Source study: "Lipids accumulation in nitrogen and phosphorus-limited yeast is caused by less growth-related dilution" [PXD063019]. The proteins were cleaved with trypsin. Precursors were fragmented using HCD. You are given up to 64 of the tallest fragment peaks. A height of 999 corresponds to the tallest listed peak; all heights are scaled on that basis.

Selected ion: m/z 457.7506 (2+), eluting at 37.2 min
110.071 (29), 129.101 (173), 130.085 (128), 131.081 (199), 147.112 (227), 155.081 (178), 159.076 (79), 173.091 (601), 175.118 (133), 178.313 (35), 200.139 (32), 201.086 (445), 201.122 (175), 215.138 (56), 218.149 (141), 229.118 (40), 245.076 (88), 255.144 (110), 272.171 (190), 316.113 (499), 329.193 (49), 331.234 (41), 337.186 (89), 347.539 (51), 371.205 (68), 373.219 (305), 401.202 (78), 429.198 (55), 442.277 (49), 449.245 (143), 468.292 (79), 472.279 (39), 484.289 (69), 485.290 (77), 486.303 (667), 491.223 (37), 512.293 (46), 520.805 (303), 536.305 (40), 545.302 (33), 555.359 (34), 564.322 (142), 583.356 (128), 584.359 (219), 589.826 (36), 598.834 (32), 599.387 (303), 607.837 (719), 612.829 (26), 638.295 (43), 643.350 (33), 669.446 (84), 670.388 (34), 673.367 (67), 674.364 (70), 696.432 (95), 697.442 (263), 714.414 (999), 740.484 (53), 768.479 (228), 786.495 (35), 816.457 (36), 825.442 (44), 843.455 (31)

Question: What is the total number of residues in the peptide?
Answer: 8 residues long.

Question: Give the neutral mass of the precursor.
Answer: With 1.00728 as the proton mass, (m/z − 1.00728) × 2 = 913.487 Da.

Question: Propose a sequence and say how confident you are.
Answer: AEDILTPR
Conf.: 99%

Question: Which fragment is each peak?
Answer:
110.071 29 n/a
129.101 173 n/a
130.085 128 n/a
131.081 199 n/a
147.112 227 n/a
155.081 178 n/a
159.076 79 n/a
173.091 601 a2
175.118 133 y1
178.313 35 n/a
200.139 32 n/a
201.086 445 b2
201.122 175 int. DI-CO
215.138 56 int. LT
218.149 141 n/a
229.118 40 int. DI
245.076 88 int. ED
255.144 110 y2-NH3
272.171 190 y2
316.113 499 b3
329.193 49 n/a
331.234 41 n/a
337.186 89 n/a
347.539 51 n/a
371.205 68 n/a
373.219 305 y3
401.202 78 a4
429.198 55 b4
442.277 49 n/a
449.245 143 n/a
468.292 79 y4-H2O
472.279 39 n/a
484.289 69 n/a
485.290 77 n/a
486.303 667 y4
491.223 37 n/a
512.293 46 n/a
520.805 303 n/a
536.305 40 n/a
545.302 33 n/a
555.359 34 n/a
564.322 142 n/a
583.356 128 n/a
584.359 219 n/a
589.826 36 n/a
598.834 32 n/a
599.387 303 y5
607.837 719 n/a
612.829 26 n/a
638.295 43 n/a
643.350 33 n/a
669.446 84 n/a
670.388 34 n/a
673.367 67 n/a
674.364 70 n/a
696.432 95 n/a
697.442 263 n/a
714.414 999 y6
740.484 53 n/a
768.479 228 n/a
786.495 35 n/a
816.457 36 n/a
825.442 44 y7-H2O
843.455 31 y7
Further peaks fit a co-eluting peptide: RVDIVLAK [z=2] - 147.11 y1, 218.15 y2, 331.23 y3, 371.21 b3, 484.29 b4, 583.36 b5